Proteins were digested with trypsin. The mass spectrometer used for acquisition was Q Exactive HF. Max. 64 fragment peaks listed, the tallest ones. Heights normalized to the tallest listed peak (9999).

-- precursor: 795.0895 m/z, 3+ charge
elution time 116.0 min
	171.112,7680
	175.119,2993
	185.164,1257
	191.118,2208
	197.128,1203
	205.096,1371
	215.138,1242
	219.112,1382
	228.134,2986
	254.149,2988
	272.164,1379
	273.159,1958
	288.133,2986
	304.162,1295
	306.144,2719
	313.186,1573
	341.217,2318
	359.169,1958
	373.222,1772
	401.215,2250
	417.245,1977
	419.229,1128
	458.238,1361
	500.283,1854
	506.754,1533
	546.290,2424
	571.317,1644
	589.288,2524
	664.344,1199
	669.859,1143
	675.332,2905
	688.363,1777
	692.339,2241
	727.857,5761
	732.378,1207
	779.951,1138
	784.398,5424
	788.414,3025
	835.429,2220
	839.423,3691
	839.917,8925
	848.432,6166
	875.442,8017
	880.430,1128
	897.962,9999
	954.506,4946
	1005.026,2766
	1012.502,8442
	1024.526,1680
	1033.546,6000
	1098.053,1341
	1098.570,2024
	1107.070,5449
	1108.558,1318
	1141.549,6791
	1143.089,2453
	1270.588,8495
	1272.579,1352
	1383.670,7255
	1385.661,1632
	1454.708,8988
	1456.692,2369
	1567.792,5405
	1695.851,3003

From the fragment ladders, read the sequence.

Precursor at m/z 795.0895 and 3+, hence neutral mass 2382.247 Da.

y ladder from the C-terminus, baseline water + proton = 19.018:
y1 175.119: +156.101 = R
y2 304.162: +129.043 = E
y3 417.245: +113.083 = L/I
y4 546.290: +129.045 = E
y5 675.332: +129.042 = E
y6 788.414: +113.082 = L/I
y7 875.442: +87.028 = S
y8 1012.502: +137.060 = H
y9 1141.549: +129.047 = E
y10 1270.588: +129.039 = E
y11 1383.670: +113.082 = L/I
y12 1454.708: +71.038 = A
y13 1567.792: +113.084 = L/I
y14 1695.851: +128.059 = Q
Beyond the last y ion, up to the whole peptide (MH+): 687.40 = a gap, not read here

Putting the steps together: [gap 687.40]QLALEEHSLEELER. This is not a full sequence. Any L could be I.

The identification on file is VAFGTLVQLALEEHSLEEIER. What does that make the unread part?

687.40 = VAFGTLV (calculated 687.396)
Peptide mass: 2382.243 Da (calculated).

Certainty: very strong
Annotation: 175.119 = y1 | 304.162 = y2 | 417.245 = y3 | 546.290 = y4 | 675.332 = y5 | 788.414 = y6 | 875.442 = y7 | 1012.502 = y8 | 506.754 = y8²⁺ | 1141.549 = y9 | 1270.588 = y10 | 1383.670 = y11 | 692.339 = y11²⁺ | 1454.708 = y12 | 727.857 = y12²⁺ | 1567.792 = y13 | 784.398 = y13²⁺ | 1695.851 = y14 | 848.432 = y14²⁺ | 897.962 = y15²⁺ | 954.506 = y16²⁺ | 1005.026 = y17²⁺ | 1033.546 = y18²⁺ | 1107.070 = y19²⁺ | 171.112 = b2 | 839.423 = y14-H2O²⁺ | 839.917 = y14-NH3²⁺ | 1024.526 = y18-H2O²⁺ | 1098.570 = y19-NH3²⁺ | 458.238 = b5-H2O | 571.317 = b6-H2O | 191.118 = internal AF-CO | 197.128 = internal TL-H2O | 205.096 = internal FG | 215.138 = internal TL | 219.112 = internal AF | 228.134 = internal VQ | 288.133 = internal FGT-H2O | 306.144 = internal FGT | 313.186 = internal QLA | 341.217 = internal LVQ | 419.229 = internal FGTL